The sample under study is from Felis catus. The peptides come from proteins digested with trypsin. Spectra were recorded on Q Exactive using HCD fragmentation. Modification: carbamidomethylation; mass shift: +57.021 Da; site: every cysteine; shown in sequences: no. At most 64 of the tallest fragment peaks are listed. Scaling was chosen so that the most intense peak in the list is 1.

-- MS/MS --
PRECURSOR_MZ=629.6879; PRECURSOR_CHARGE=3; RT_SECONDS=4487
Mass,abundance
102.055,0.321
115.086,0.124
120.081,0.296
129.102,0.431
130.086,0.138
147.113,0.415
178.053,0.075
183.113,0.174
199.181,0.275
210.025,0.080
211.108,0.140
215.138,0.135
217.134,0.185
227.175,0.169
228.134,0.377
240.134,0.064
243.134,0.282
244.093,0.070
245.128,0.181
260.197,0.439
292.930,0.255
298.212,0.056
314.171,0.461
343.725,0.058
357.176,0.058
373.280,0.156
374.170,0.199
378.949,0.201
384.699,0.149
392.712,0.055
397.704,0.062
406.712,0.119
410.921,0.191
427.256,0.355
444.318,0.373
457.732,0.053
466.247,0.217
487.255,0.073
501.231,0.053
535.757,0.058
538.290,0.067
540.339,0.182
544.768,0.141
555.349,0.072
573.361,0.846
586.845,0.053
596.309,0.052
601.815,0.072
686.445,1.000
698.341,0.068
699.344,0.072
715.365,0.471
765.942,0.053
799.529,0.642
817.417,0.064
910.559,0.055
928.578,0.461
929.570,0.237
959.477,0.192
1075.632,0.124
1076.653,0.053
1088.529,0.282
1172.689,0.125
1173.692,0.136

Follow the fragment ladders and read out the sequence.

A neutral mass of 1886.042 Da follows from the precursor at m/z 629.6879 with charge 3+.

y series, reading in from the C-terminus, initial value water plus a proton (19.018):
y1 147.113: +128.095 = K
y2 260.197: +113.084 = L/I
y3 373.280: +113.083 = L/I
y4 444.318: +71.038 = A
y5 573.361: +129.043 = E
y6 686.445: +113.084 = L/I
y7 799.529: +113.084 = L/I
y8 928.578: +129.049 = E
y9 1075.632: +147.054 = F
y10 1172.689: +97.057 = P
Interval from the last y ion to the full peptide (MH+): 714.36 = a gap, not read here

b series, N-terminal residue first, counted from a proton (1.007):
b2 228.134: +227.127 = a gap that may be A + R, or L/I + N, or Q + V (this step gives no order)
b3 357.176: +129.042 = E
b? 715.365: +358.189 = a gap, not read here
b? 959.477: +244.112 = a gap that may be F + P, or L/I + M (this step gives no order)
b? 1088.529: +129.052 = E

These singly charged ions give only part of the sequence: <227.127>E<358.189>PFELLEALLK. Any L could be I.

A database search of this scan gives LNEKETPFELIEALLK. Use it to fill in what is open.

The gap of 227.127 is LN, calculated 227.127.
The gap of 358.189 is KET, calculated 358.185.
Total: 1886.040 Da calculated, 1886.042 Da from the precursor.

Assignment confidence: 0.99
Identified fragments: 686.445 (y6+); 573.361 (y5+); 799.529 (y7+); 715.365 (b6+); 314.171 (int IEA); 928.578 (y8+); 260.197 (y2+); 129.102 (y1-H2O+); 147.113 (y1+); 228.134 (b2+); 444.318 (y4+); 427.256 (int LIEA); 102.055 (immonium E); 120.081 (immonium F); 243.134 (int EL); 1088.529 (b9+); 199.181 (int LI-CO); 374.170 (int PFE); 959.477 (b8+); 217.134 (int PF-CO); 245.128 (int PF); 227.175 (int LI); 373.280 (y3+); 544.768 (b9++); 211.108 (b2-NH3+); 130.086 (y1-NH3+); 1173.692 (y10+ isotope); 215.138 (int EL-CO); 1172.689 (y10+); 1075.632 (y9+); 406.712 (b7++); 487.255 (int PFEL); 555.349 (y5-H2O+); 244.093 (int NE); 698.341 (b6-NH3+); 397.704 (b7-H2O++); 535.757 (b9-H2O++); 343.725 (y6++); 357.176 (b3+); 298.212 (int ALL); 910.559 (y8-H2O+); 765.942 (y13++); 586.845 (y10++); 501.231 (int NEKE); 596.309 (b5-H2O+)